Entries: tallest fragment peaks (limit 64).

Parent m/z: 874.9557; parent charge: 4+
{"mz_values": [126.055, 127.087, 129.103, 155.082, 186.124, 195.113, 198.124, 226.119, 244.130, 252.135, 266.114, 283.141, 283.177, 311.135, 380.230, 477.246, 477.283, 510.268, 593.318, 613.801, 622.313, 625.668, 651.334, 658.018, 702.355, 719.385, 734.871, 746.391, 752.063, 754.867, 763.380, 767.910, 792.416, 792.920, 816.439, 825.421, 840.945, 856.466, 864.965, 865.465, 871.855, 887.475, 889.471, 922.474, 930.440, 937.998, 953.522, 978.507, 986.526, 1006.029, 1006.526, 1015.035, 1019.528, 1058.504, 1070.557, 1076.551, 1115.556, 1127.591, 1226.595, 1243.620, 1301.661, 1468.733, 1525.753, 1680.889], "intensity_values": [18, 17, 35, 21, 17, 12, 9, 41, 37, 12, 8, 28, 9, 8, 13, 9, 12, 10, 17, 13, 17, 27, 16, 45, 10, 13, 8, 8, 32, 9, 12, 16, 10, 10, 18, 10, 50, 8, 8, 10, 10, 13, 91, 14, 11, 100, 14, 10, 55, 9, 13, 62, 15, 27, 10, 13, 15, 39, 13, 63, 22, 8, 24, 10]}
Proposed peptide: GQPKNGGQPPPGQPKGPPPPPGQPQNGGQPPPGQPK
Reliability: 60%
Peaks accounted for: b13 (1243.620), y23(2+) (1127.591), y1-H2O (129.103), y23(3+) (752.063), b3 (283.141), y13 (1301.661), b13(2+) (622.313), y13(2+) (651.334), b12 (1115.556), y11 (1076.551), int PKGP (380.230), b21(2+) iso1 (1006.526), b13-NH3 (1226.595), b13-NH3(2+) (613.801), int PKGPP (477.283), int PPG (252.135), y22-NH3(2+) (1070.557), b21(2+) (1006.029), int PPPGQ (477.246), int PKG (283.177), b3-NH3 (266.114)

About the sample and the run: Derived from Homo sapiens. Conditions of this sample: material: stimulated saliva; extract: LysC and trypsin digest; method: nano-LC C18 reversed phase, Q Exactive HF, top12 DDA HCD. Note that fragmentation was by HCD.